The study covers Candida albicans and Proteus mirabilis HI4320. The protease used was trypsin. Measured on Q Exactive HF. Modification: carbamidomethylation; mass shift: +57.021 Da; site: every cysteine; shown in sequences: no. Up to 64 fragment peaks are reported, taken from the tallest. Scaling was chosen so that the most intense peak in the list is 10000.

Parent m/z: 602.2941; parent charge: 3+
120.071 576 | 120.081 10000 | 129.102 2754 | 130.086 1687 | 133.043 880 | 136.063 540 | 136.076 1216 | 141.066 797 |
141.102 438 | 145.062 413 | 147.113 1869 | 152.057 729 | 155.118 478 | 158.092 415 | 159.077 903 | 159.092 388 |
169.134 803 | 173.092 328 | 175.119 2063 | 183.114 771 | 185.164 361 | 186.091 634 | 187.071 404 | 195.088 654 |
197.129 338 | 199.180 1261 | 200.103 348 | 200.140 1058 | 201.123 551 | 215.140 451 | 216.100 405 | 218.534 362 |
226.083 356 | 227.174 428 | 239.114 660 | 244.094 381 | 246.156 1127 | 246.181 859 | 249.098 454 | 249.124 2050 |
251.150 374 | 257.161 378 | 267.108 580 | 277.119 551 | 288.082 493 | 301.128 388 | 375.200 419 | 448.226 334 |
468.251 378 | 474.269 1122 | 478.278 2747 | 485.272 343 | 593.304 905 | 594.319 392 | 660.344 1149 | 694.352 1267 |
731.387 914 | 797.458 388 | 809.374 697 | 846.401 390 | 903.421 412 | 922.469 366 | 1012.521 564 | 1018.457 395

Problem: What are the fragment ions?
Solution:
175.119 y1 +R
478.278 y4 +GFV
593.304 y5 +N[Deamidated]
694.352 y6 +T
809.374 y7 +D
922.469 y8 +L
485.272 b4
158.092 y1-17
257.161 y2-17
468.251 b4-17
120.081 imm. F
133.043 imm. C(cam)

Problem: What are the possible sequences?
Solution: KENIHTCLDTN[Deamidated]GFVR (confidence 0.99)

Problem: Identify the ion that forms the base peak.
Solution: The m/z 120.081 peak is imm. F, meaning the immonium ion of phenylalanine.

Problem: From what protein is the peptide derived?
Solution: Pyruvate formate-lyase-activating enzyme (pflA, B4EV97, Proteus mirabilis), residues 97 to 111.